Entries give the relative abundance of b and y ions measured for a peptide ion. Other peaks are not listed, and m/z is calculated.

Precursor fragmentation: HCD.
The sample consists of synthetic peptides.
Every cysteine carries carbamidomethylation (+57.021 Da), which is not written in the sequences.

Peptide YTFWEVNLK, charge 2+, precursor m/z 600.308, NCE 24
147.113  40 [y1]
260.197  30 [y2]
265.118  529 [b2]
374.240  80 [y3]
394.719  20 [y6^2]
412.187  50 [b3]
468.253  420 [y7^2]
473.308  120 [y4]
518.777  50 [y8^2]
598.266  40 [b4]
602.351  370 [y5]
727.309  30 [b5]
788.430  629 [y6]
826.377  20 [b6]
935.499  999 [y7]
1036.546  210 [y8]
1053.504  10 [b8]

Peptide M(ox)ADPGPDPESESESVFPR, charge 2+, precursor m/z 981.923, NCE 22
219.080  50 [b2]
272.172  70 [y2]
334.107  90 [b3]
419.240  80 [y3]
488.181  40 [b5]
605.341  20 [y5]
700.261  70 [b7]
738.336  20 [y13^2]
766.847  20 [y14^2]
815.373  999 [y15^2]
821.415  30 [y7]
872.887  220 [y16^2]
926.356  20 [b9]
1037.490  40 [y9]
1142.431  10 [b11]
1263.585  170 [y11]
1475.665  50 [y13]
1532.686  20 [y14]
1544.606  40 [b15]
1629.739  100 [y15]
1691.674  30 [b16]

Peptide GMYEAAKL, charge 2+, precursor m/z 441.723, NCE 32
132.102  160 [y1]
189.069  310 [b2]
260.197  999 [y2]
331.234  360 [y3]
347.692  100 [y6^2]
352.133  90 [b3]
402.271  899 [y4]
481.175  30 [b4]
531.314  759 [y5]
694.377  929 [y6]

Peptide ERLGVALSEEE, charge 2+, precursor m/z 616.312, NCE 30
148.060  609 [y1]
277.103  366 [y2]
286.151  49 [b2]
370.227  49 [b7^2]
399.235  37 [b3]
406.146  49 [y3]
413.743  37 [b8^2]
456.257  37 [b4]
478.264  49 [b9^2]
493.178  134 [y4]
542.785  49 [b10^2]
555.325  353 [b5]
606.262  49 [y5]
626.362  536 [b6]
739.446  999 [b7]
826.478  475 [b8]
955.521  889 [b9]
1084.563  402 [b10]

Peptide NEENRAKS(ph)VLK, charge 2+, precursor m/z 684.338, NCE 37
147.113  529 [y1]
244.093  110 [b2]
260.197  300 [y2]
359.265  140 [y3]
373.135  60 [b3]
421.709  80 [b7^2]
627.316  60 [y10^2]
643.279  100 [b5]
714.317  100 [b6]
842.411  999 [b7]
1124.582  100 [y9]